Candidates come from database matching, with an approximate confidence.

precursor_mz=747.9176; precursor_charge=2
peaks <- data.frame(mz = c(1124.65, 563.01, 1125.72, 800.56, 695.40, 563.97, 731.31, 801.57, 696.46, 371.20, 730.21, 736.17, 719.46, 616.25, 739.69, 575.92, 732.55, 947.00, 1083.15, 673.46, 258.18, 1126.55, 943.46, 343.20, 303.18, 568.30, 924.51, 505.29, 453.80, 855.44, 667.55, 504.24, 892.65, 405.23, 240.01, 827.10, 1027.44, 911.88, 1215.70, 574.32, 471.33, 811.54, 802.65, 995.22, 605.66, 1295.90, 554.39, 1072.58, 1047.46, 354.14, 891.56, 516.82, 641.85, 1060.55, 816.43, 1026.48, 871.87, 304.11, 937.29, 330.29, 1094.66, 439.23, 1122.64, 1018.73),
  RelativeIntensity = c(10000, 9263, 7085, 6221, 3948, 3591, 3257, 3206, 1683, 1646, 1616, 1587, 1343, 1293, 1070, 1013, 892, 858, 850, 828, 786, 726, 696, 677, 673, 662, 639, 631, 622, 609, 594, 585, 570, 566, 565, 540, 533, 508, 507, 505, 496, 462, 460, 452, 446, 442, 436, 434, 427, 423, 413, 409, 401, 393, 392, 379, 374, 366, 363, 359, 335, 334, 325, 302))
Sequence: (+26.02)-SSGLPNIPVQTISR
Chance of being right: 40%
Next best: -
Annotation: b3 = 258.18; a4 = 343.20; b4 = 371.20; y10^2 = 563.01; b7 = 695.40; b7+i = 696.46; precursor-NH3^2 = 739.69; y7 = 800.56; y7+i = 801.57; b9 = 891.56; y10 = 1124.65; y10+i = 1125.72; b12-H2O = 1215.70

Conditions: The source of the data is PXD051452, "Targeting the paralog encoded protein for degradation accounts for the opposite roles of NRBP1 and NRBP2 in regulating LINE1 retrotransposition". Biological source: Homo sapiens. Sample conditions: strain: MCF-7; material: cells; extract: immunoprecipitate, in-gel trypsin digest. Digestion protease: trypsin. Low-resolution MS/MS; allow 0.5 m/z on fragment masses.